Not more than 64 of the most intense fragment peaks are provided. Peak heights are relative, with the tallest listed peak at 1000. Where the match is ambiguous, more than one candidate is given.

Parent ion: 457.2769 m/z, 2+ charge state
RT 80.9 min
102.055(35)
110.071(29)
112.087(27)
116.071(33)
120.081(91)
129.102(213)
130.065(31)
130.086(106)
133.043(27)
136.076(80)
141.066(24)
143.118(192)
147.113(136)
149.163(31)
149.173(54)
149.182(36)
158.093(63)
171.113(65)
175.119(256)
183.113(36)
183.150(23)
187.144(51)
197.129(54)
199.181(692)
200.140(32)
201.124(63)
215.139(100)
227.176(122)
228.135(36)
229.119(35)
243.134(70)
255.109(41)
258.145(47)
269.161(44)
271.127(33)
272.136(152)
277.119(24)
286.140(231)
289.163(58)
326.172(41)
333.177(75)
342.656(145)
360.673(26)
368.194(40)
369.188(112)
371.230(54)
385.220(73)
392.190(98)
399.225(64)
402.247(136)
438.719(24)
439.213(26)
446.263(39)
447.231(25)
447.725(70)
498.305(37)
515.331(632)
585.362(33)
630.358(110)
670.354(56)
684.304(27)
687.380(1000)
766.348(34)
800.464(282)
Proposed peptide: LLGDILNR - very strong, 99%
Modified residues: none
Molecular formula: C40H72N12O12
Calculated monoisotopic mass: 912.5393 Da
Precursor error: -0.0 ppm
Explained intensity: 66%
Backbone bonds with an ion: 7 of 7
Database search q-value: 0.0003
Protein match: Periplasmic binding protein (HMPREF0397_0124, D5RA89)
Species: Fusobacterium nucleatum
Marked peaks:
102.055(35) = n/a
110.071(29) = n/a
112.087(27) = immonium R-NH3
116.071(33) = n/a
120.081(91) = n/a
129.102(213) = n/a
130.065(31) = n/a
130.086(106) = n/a
133.043(27) = n/a
136.076(80) = n/a
141.066(24) = n/a
143.118(192) = int LG-CO
147.113(136) = n/a
149.163(31) = n/a
149.173(54) = n/a
149.182(36) = n/a
158.093(63) = y_1-NH3
171.113(65) = int LG
175.119(256) = y_1
183.113(36) = n/a
183.150(23) = n/a
187.144(51) = n/a
197.129(54) = n/a
199.181(692) = a_2
200.140(32) = int LN-CO
201.124(63) = int DI-CO
215.139(100) = n/a
227.176(122) = b_2
228.135(36) = int LN
229.119(35) = int DI
243.134(70) = n/a
255.109(41) = n/a
258.145(47) = n/a
269.161(44) = n/a
271.127(33) = n/a
272.136(152) = y_2-NH3
277.119(24) = n/a
286.140(231) = int LGD
289.163(58) = y_2
326.172(41) = n/a
333.177(75) = n/a
342.656(145) = n/a
360.673(26) = n/a
368.194(40) = n/a
369.188(112) = n/a
371.230(54) = a_4
385.220(73) = y_3-NH3
392.190(98) = n/a
399.225(64) = b_4
402.247(136) = y_3
438.719(24) = n/a
439.213(26) = n/a
446.263(39) = n/a
447.231(25) = n/a
447.725(70) = n/a
498.305(37) = y_4-NH3
515.331(632) = y_4
585.362(33) = n/a
630.358(110) = y_5
670.354(56) = y_6-NH3
684.304(27) = n/a
687.380(1000) = y_6
766.348(34) = n/a
800.464(282) = y_7

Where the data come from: Source organism: Fusobacterium nucleatum subsp. nucleatum ATCC 23726. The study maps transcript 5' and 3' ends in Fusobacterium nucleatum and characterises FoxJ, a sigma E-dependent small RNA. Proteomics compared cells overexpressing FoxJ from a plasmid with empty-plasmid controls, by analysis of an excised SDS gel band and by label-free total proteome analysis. Experimental condition: strain: ATCC 23726; material: cells; genome: NZ_CP028109.1. Enzyme used for proteolysis: trypsin. MS instrument: Orbitrap Fusion | fragmentation: HCD.